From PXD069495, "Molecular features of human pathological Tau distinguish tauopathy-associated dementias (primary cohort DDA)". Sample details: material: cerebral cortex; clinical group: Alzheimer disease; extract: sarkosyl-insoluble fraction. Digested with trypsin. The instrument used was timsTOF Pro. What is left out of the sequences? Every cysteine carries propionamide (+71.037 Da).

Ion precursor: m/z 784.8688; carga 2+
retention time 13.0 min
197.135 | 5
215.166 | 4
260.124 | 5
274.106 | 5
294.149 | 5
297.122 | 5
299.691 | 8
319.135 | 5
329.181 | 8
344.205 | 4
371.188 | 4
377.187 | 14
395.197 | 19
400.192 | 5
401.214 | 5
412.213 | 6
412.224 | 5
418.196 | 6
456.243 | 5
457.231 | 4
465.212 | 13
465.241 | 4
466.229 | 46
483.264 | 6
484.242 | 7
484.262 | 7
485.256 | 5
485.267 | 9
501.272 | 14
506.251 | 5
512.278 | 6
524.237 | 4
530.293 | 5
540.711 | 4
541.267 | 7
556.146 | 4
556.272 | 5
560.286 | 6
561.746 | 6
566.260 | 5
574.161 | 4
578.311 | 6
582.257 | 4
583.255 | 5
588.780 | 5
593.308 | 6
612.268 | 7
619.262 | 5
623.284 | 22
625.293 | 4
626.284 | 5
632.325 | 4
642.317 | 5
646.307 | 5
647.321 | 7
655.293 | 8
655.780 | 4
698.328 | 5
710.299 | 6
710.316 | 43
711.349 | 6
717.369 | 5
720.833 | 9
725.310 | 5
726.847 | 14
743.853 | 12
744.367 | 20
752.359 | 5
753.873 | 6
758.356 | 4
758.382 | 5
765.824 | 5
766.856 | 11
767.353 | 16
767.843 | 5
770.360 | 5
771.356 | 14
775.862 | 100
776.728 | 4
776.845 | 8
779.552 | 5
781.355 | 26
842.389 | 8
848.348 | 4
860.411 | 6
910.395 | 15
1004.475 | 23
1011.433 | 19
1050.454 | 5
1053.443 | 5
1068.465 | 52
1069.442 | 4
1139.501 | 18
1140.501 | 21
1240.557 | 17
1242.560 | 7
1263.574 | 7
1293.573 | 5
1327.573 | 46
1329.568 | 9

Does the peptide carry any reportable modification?
Yes; oxidation on M15.

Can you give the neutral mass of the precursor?
1567.723 Da, from (m/z − 1.00728) × 2.

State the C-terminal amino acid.
Lysine, i.e. K.

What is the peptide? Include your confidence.
QISTAGTEASGTGNM(ox)K, confident

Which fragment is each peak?
260.124 [int. STA], 294.149 [y2], 329.181 [b3], 401.214 [y4-CH4SO], 412.224 [b4-H2O], 465.212 [y4], 483.264 [b5-H2O], 484.242 [b5-NH3], 501.272 [b5], 541.267 [b6-NH3], 561.746 [y12-NH3++], 566.260 [y5], 612.268 [y13-NH3++], 623.284 [y6], 642.317 [b7-NH3], 655.293 [y14-H2O++], 655.780 [y14-NH3++], 710.316 [y7], 720.833 [y15++], 770.360 [b8-H2O], 771.356 [b8-NH3], 775.862 [prec-H2O++], 781.355 [y8], 842.389 [b9-NH3], 910.395 [y9], 1011.433 [y10], 1050.454 [y11-H2O], 1068.465 [y11], 1139.501 [y12], 1140.501 [y12 isotope], 1240.557 [y13], 1327.573 [y14]